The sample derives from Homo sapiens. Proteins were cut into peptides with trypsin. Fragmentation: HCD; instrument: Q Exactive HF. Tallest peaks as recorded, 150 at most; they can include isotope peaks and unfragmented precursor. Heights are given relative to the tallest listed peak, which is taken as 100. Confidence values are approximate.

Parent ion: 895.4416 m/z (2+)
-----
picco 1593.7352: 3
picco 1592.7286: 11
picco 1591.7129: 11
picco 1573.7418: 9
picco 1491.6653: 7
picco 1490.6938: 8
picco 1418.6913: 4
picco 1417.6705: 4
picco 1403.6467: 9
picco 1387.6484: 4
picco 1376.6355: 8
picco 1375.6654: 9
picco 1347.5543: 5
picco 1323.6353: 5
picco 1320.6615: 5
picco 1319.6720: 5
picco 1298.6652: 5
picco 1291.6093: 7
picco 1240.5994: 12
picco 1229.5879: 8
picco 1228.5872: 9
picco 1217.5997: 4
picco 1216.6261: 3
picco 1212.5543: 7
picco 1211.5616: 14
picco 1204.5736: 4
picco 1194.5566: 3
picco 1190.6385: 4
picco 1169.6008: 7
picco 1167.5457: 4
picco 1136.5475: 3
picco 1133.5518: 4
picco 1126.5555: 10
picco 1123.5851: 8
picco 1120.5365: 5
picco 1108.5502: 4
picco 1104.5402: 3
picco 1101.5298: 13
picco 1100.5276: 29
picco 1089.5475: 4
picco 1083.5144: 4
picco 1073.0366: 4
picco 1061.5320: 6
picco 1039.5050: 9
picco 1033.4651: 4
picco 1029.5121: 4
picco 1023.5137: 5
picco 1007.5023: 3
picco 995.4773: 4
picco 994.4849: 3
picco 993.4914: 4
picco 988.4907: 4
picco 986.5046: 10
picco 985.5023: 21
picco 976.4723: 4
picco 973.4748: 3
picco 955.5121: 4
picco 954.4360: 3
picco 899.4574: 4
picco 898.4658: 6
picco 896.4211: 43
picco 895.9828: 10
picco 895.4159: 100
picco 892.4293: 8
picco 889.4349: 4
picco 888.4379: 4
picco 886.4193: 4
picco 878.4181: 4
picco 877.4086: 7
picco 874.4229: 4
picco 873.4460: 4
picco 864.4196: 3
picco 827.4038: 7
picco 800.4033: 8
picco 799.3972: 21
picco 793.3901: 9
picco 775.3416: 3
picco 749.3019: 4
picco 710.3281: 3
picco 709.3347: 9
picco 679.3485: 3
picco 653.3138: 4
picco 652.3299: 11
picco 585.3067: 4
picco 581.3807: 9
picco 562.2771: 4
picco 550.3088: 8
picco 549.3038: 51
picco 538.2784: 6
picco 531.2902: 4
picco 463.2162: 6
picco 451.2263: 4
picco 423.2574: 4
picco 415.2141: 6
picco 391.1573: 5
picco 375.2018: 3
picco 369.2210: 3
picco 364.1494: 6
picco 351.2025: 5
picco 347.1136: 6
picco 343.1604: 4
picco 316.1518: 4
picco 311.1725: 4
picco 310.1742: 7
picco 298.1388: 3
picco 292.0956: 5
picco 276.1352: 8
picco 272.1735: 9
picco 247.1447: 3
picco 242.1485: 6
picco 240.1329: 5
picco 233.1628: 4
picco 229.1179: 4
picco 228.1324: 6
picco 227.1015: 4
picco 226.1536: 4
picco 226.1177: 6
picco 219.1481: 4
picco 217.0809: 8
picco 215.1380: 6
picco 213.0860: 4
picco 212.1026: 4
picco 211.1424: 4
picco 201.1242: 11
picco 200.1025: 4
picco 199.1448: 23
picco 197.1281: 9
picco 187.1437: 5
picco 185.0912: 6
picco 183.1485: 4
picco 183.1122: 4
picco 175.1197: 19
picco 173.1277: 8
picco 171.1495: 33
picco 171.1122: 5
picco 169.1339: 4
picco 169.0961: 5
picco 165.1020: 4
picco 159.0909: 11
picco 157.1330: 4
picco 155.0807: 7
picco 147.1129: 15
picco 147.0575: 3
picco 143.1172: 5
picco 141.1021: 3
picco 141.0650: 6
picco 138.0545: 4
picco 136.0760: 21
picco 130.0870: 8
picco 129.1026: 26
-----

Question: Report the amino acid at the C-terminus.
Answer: Lysine (K).

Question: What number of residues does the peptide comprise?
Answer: Its length is 15 residues.

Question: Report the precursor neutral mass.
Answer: From (m/z − 1.00728) × 2 we get 1788.869 Da.

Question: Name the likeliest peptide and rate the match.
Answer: VVTDFQDSVFNDLYK
Match probability: 99%

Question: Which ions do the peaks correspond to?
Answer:
y1-H2O 129.10
y1-NH3 130.09
imm. Y 136.08
y1 147.11
a2 171.15
b2 199.14
int. VTD-H2O 298.14
y2 310.17
int. VTD 316.15
int. NDL 343.16
int. TDF 364.15
b4 415.21
y3 423.26
int. VTDF 463.22
y4 538.28
b5 562.28
y5 652.33
y6 799.40
y6 M+1 800.40
precursor-H2O(2+) 886.42
y7 898.47
b9-H2O 973.47
y8 985.50
y8 M+1 986.50
y9-NH3 1083.51
y9 1100.53
y9 M+1 1101.53
b10-H2O 1120.54
y10-NH3 1211.56
y10-NH3 M+1 1212.55
y10 1228.59
y10 M+1 1229.59
y11 1375.67
y12 1490.69
y13-H2O 1573.74
y13 1591.71
y13 M+1 1592.73
y13 M+2 1593.74

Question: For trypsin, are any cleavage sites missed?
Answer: There are none.

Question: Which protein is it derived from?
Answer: Protein ECT2 (ECT2, Q9H8V3), residues 129 to 143.

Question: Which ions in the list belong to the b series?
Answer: b2, b4 and b5.

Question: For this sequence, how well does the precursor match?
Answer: The theoretical value, m/z 895.4358, yields a relative error of +6.5 ppm.